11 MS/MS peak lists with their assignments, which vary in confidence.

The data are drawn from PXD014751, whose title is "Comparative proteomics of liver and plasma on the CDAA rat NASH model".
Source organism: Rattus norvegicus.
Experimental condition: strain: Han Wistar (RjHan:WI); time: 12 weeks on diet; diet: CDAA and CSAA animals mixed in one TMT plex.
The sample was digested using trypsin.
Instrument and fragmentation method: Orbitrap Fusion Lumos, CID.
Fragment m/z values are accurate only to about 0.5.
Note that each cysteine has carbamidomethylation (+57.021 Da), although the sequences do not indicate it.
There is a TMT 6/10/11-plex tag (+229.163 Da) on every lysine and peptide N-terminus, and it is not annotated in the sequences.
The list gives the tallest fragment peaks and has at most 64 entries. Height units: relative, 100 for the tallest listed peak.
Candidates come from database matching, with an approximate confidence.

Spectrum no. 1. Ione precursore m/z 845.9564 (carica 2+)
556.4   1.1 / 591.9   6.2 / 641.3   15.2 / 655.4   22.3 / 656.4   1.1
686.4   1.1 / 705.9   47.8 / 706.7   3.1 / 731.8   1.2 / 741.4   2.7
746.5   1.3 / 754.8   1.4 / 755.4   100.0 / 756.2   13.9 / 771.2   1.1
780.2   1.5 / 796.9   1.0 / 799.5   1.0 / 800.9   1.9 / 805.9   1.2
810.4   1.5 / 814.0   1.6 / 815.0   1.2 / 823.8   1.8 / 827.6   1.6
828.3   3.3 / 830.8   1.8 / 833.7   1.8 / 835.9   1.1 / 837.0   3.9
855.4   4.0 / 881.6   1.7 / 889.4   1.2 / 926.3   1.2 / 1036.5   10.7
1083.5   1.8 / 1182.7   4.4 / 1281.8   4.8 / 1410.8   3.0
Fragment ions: y9 = 1036.5, b4 = 655.4, b6 = 881.6, b8 = 1083.5, b9 = 1182.7, b10 = 1281.8, b11 = 1410.8, precursor-H2O(2+) = 837.0, b4 iso1 = 656.4
Possible identities:
  VQVVPESDVVEVY [0.90]
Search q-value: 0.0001; Peptide ends: one end was not made by the enzyme; Order not shown by the fragments: V1-V4, P5-E6, S7-D8, V12-Y13

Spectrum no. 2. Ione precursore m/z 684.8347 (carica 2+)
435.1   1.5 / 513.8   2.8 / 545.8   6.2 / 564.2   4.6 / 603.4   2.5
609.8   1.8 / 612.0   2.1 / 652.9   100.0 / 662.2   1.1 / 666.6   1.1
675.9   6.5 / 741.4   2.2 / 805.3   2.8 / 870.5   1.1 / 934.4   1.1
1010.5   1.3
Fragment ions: y3 = 435.1, y4 = 564.2, b5 = 805.3, b6 = 934.4, b7(2+) = 545.8, precursor-H2O(2+) = 675.9
Possible identities:
  ELGM[Oxidation]EERPY [0.90]
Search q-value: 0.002; Peptide ends: one end was not made by the enzyme; Order not shown by the fragments: E1-E5, P8-Y9

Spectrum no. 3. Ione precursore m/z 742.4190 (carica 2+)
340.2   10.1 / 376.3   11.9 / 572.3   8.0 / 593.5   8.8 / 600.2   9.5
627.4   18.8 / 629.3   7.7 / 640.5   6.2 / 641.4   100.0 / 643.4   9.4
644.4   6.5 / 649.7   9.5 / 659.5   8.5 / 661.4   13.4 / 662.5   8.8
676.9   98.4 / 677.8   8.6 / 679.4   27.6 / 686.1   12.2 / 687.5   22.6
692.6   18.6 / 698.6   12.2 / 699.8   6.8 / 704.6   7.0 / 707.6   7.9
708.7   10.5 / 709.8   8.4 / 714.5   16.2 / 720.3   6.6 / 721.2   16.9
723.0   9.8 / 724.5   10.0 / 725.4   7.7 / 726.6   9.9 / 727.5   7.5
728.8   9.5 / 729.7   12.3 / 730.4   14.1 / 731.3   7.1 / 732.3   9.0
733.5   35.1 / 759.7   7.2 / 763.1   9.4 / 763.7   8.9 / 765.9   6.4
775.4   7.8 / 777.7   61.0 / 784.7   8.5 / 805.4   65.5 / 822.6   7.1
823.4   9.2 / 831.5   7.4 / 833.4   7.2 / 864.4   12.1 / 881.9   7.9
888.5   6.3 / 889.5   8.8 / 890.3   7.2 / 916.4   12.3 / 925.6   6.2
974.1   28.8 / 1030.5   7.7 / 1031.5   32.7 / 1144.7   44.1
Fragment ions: y3 = 340.2, y6 = 679.4, b5 = 805.4, b7 = 1031.5, b8 = 1144.7, b9(2+) = 641.4, b10(2+) = 676.9, y6-H2O = 661.4, precursor-H2O(2+) = 733.5
Possible identities:
  DFSLLPELHAL [0.98]
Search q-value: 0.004; Peptide ends: one end was not made by the enzyme; Order not shown by the fragments: D1-L5, P6-E7

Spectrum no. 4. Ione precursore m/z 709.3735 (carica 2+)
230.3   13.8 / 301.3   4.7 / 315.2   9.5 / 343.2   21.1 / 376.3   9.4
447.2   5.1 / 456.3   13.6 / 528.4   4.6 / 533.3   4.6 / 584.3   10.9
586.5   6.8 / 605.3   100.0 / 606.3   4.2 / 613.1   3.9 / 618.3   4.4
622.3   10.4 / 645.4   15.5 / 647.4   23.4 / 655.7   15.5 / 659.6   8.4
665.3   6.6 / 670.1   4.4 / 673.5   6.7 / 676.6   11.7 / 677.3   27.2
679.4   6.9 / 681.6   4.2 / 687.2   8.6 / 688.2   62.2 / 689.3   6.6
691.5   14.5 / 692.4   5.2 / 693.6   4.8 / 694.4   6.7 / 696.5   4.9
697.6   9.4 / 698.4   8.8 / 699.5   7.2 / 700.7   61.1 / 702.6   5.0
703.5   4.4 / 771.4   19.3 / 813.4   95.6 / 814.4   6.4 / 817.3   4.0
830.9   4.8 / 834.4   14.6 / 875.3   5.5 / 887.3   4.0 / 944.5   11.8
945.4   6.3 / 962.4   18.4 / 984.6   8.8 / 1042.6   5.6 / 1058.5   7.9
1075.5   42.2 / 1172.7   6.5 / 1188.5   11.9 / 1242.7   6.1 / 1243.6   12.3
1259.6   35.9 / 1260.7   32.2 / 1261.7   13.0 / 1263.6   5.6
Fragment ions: y5 = 605.3, y7 = 834.4, y8 = 962.4, y9 = 1075.5, b1 = 343.2, b3 = 584.3, b5 = 813.4, b6 = 944.5, b8 = 1172.7, b9 = 1243.6, y7-NH3 = 817.3, a1 = 315.2, b2 or y4-H2O = 456.3, precursor-H2O(2+) = 700.7, y5 iso1 = 606.3, b5 iso1 = 814.4
Possible identities:
  LLQNDMNNAR [0.99]
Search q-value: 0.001; Peptide ends: one end was not made by the enzyme; Order not shown by the fragments: N4-D5

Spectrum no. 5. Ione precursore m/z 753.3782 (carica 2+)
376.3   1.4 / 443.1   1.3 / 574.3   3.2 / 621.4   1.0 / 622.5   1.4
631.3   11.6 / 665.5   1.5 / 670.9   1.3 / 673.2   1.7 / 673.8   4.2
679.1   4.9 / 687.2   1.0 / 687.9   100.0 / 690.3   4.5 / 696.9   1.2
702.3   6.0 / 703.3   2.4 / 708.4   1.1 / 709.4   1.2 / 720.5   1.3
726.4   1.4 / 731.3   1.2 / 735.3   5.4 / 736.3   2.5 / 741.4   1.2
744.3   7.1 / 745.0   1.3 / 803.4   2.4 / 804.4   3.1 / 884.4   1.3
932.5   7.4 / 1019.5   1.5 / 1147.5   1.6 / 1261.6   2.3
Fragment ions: y5 = 574.3, y7 = 804.4, b4 = 702.3, b5 = 803.4, b6 = 932.5, b7 = 1019.5, b8 = 1147.5, b9 = 1261.6, b9(2+) = 631.3, precursor-H2O(2+) = 744.3
Possible identities:
  DEDITESQNIL [0.90]
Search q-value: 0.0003; Peptide ends: one end was not made by the enzyme; Order not shown by the fragments: D1-I4

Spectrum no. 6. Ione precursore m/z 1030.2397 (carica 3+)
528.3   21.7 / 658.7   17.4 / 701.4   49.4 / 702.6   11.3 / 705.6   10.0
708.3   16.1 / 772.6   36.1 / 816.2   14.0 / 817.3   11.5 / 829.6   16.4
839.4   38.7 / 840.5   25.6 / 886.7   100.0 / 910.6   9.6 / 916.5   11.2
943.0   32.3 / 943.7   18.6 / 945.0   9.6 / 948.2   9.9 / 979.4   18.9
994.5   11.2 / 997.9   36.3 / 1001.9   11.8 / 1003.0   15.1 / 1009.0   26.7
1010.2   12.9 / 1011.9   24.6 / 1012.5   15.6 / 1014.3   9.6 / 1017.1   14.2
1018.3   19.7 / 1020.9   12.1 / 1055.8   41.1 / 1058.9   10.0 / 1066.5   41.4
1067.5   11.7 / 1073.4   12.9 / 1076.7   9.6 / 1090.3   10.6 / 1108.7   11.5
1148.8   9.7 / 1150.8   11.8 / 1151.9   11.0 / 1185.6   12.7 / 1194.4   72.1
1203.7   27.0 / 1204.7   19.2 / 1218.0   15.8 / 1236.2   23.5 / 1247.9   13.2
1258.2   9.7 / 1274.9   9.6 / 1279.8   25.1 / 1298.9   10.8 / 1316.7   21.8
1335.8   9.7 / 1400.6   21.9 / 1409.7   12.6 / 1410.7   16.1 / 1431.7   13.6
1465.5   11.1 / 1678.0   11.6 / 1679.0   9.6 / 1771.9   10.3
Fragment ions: y6 = 701.4, y8 = 979.4, y9 = 1066.5, y10 = 1203.7, y11 = 1316.7, y12 = 1431.7, y17(2+) = 1017.1, y21(3+) = 910.6, b3 = 829.6, b5 = 1055.8, b5(2+) = 528.3, b9(2+) = 772.6, b11 = 1771.9, b11(2+) = 886.7, b12(2+) = 943.0, b13(2+) = 1011.9, b16(2+) = 1194.4, b19(2+) = 1335.8, b20(2+) = 1400.6, b7(2+) or y11(2+) = 658.7, y6 iso1 = 702.6, y9 iso1 = 1067.5, y10 iso1 = 1204.7
Possible identities:
  EKLILPYVELDLHSYDLGIENR via the M+1 peak [0.99]
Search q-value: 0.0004; Order not shown by the fragments: K2-L3, P6-E9, Y15-D16, L17-I19, N21-R22

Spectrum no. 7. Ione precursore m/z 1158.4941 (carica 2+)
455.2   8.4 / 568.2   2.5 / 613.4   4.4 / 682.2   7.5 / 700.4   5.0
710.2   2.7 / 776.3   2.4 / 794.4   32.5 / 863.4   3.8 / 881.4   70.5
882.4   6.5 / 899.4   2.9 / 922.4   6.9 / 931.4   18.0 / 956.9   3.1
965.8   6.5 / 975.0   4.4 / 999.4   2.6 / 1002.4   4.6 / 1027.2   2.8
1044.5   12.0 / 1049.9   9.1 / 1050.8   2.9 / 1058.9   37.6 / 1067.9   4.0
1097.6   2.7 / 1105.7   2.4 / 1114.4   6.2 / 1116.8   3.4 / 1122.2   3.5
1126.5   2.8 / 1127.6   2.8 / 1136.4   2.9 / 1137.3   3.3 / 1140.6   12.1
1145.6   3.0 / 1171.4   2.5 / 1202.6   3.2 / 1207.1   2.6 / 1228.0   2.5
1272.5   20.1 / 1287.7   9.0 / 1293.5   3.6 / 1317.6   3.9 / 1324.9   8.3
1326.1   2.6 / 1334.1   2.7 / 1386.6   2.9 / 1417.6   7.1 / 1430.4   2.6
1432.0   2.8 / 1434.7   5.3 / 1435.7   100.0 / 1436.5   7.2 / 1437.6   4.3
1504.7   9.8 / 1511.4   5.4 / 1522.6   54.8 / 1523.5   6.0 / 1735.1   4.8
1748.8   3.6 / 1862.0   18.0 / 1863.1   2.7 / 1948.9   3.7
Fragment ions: y3 = 455.2, y4 = 568.2, y6 = 794.4, y7 = 881.4, y8 = 1044.5, y9 = 1145.6, y10 = 1202.6, y11 = 1317.6, b4 = 710.2, b6 = 999.4, b7 = 1114.4, b8 = 1171.4, b9 = 1272.5, b10 = 1435.7, b11 = 1522.6, b13 = 1748.8, b14 = 1862.0, b15 = 1948.9, y6-H2O = 776.3, y7-H2O = 863.4, b10-H2O = 1417.6, b11-H2O = 1504.7, y7 iso1 = 882.4, b10 iso1 = 1436.5, b11 iso1 = 1523.5, b14 iso1 = 1863.1
Possible identities:
  TYSECEDGTYSPEISWY [0.99]
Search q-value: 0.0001; Peptide ends: one end was not made by the enzyme; Order not shown by the fragments: T1-E4, C5-E6, P12-E13, W16-Y17

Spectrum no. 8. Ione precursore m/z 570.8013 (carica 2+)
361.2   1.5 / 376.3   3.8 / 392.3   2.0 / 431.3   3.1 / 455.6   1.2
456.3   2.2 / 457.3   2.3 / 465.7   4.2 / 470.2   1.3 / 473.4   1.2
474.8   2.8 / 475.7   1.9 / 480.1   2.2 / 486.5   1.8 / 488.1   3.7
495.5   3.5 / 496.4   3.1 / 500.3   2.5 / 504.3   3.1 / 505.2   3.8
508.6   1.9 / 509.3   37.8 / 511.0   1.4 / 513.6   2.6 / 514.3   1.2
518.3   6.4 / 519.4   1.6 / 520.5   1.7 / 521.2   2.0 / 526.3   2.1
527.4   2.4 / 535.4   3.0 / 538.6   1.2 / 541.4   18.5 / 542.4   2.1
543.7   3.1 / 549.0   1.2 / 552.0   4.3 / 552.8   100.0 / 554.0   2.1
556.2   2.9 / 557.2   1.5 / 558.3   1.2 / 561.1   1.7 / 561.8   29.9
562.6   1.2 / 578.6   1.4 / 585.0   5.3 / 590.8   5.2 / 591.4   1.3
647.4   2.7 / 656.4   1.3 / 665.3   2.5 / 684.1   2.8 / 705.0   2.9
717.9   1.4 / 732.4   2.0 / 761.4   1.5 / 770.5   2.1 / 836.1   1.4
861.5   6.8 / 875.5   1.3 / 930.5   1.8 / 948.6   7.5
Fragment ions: y5 = 556.2, b2 = 456.3, b4 = 732.4, b5 = 861.5, b6 = 948.6, precursor-H2O(2+) = 561.8
Possible identities:
  LLEFESSS [0.70]

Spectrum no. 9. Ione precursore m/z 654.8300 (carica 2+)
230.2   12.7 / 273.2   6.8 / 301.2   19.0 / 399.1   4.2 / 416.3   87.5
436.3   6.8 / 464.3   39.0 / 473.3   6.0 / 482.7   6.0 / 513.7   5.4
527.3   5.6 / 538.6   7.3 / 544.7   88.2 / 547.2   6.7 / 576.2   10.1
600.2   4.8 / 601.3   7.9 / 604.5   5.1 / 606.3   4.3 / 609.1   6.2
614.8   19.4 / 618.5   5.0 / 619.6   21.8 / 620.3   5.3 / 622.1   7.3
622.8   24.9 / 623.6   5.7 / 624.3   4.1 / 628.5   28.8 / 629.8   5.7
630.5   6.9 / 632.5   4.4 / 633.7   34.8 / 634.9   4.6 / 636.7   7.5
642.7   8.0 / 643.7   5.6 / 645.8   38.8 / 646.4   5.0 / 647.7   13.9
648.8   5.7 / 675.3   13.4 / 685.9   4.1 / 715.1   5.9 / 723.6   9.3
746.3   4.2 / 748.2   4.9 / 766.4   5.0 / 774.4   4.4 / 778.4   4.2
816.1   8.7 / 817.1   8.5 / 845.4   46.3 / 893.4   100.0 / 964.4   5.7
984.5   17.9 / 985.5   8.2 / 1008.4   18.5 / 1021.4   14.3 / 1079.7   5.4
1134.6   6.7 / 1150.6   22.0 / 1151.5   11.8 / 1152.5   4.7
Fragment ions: y4 = 416.3, y8 = 845.4, y9 = 1008.4, b1 = 301.2, b2 = 464.3, b5 = 778.4, b6 = 893.4, b7 = 964.4, b8 = 1021.4, b9 = 1134.6, y4-NH3 = 399.1, b4-H2O = 600.2, b4-NH3 = 601.3, a1 = 273.2, a2 = 436.3, precursor-H2O(2+) = 645.8
Possible identities:
  AYPGCDAGIR [0.99]
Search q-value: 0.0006; Peptide ends: one end was not made by the enzyme; Order not shown by the fragments: P3-C5

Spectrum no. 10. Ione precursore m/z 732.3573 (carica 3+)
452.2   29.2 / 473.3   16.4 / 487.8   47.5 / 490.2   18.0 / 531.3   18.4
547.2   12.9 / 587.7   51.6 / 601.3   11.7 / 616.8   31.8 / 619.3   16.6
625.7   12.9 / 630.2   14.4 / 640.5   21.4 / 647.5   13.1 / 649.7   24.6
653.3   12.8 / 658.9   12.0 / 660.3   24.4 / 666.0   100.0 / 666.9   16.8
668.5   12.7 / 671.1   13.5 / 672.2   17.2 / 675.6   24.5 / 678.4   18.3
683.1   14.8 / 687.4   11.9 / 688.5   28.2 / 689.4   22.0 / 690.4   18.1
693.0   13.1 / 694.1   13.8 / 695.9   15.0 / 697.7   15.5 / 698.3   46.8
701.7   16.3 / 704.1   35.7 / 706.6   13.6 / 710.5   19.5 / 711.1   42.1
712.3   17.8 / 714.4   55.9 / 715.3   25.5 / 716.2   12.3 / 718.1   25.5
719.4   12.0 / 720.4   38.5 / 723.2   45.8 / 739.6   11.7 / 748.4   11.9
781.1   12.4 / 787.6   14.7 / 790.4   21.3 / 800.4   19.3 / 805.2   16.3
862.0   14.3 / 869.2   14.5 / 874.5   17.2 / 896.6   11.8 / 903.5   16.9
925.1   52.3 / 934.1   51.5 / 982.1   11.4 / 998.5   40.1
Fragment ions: y6 = 800.4, b4 = 719.4, b6 = 903.5, b8(2+) = 531.3, b10(2+) = 616.8, b11(2+) = 698.3, b15(2+) = 934.1, b15-H2O(2+) = 925.1, b16-H2O(2+) = 998.5, b5 or b13(2+) = 790.4
Possible identities:
  DLFNAIASGNYPSWTFY [0.90]
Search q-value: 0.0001; Peptide ends: one end was not made by the enzyme; Order not shown by the fragments: D1-N4, A5-I6, A7-S8, G9-N10, P12-T15, F16-Y17

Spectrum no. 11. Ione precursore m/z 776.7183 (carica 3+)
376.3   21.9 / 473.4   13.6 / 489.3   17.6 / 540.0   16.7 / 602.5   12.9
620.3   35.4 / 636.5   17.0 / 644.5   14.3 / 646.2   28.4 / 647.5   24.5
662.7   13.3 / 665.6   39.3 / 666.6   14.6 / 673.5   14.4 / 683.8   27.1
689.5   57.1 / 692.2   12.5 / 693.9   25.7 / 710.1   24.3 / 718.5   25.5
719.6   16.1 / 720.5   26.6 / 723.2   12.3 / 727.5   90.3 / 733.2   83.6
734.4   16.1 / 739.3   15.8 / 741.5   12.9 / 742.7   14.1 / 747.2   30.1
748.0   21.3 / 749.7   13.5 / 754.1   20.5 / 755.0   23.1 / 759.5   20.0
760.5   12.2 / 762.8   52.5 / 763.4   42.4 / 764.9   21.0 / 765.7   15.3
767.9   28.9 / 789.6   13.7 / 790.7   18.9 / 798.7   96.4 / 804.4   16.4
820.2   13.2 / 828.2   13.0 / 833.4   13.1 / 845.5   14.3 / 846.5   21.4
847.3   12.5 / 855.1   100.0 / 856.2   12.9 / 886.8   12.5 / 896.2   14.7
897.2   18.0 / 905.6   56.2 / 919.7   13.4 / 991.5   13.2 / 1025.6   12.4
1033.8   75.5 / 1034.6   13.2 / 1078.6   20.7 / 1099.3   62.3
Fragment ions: y5 = 620.3, y6 = 733.2, y7 = 804.4, b5 = 833.4, b7 = 1078.6, b10(2+) = 727.5, b11(2+) = 762.8, b12(2+) = 798.7, b13(2+) = 855.1, b14(2+) = 905.6, b16(2+) = 1033.8, b17(2+) = 1099.3, y6 iso1 = 734.4
Possible identities:
  LLTM[Oxidation]EMNPDYAAITQQML [0.80]
  LLTMEM[Oxidation]NPDYAAITQQML [0.10]
The site of the modification is ambiguous.